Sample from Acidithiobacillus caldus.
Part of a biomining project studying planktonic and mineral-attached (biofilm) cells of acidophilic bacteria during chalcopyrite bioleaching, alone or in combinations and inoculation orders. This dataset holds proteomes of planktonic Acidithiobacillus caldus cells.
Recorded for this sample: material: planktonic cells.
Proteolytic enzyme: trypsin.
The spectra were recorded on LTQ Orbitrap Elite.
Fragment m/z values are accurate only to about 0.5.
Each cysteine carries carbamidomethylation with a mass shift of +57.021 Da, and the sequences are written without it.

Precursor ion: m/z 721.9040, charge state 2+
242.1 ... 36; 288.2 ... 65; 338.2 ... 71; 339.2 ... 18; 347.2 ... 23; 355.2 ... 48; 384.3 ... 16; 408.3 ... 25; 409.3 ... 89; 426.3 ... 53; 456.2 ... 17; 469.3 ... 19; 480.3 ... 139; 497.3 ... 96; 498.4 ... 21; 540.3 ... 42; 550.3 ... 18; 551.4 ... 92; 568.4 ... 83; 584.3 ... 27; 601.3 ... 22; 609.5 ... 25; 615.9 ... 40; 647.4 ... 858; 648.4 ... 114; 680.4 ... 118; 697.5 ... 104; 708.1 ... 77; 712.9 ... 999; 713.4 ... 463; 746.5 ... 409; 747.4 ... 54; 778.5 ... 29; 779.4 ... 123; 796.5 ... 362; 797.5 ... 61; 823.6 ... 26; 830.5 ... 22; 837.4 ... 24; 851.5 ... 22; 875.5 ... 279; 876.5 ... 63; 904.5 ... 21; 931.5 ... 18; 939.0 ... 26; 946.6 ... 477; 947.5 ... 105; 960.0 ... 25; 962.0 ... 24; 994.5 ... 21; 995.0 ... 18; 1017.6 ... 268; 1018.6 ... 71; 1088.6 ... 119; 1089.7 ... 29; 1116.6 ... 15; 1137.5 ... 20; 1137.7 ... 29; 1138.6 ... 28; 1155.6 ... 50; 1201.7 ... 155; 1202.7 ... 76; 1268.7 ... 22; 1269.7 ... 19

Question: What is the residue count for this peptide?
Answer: It contains 13 residues.

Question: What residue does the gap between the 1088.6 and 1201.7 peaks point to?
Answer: Spacing 113.1 -> leucine or isoleucine (L/I), residue mass 113.1.

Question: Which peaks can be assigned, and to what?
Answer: y2 = 288.2, y5 = 647.4, y6 = 746.5, y7 = 875.5, y8 = 946.6, y9 = 1017.6, y10 = 1088.6, y11 = 1201.7, y11 2+ = 601.3, b2 = 242.1, b3 = 355.2, b4 = 426.3, b5 = 497.3, b6 = 568.4, b7 = 697.5, b8 = 796.5, b11 = 1155.6, b12 = 1268.7, b3-NH3 = 338.2, b4-H2O = 408.3, b4-NH3 = 409.3, b5-NH3 = 480.3, b6-NH3 = 551.4, b7-NH3 = 680.4, b8-H2O = 778.5, b8-NH3 = 779.4, b11-H2O = 1137.7, a5 = 469.3, precursor-H2O 2+ = 712.9, b5 isotope = 498.4, y5 isotope = 648.4, y6 isotope = 747.4, b8 isotope = 797.5, y8 isotope = 947.5, y9 isotope = 1018.6, y10 isotope = 1089.7, y11 isotope = 1202.7, b12 isotope = 1269.7

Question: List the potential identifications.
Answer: QILAAAEVPFDIR (secure)

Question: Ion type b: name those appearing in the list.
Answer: b2, b3, b4, b5, b6, b7, b8, b11 and b12.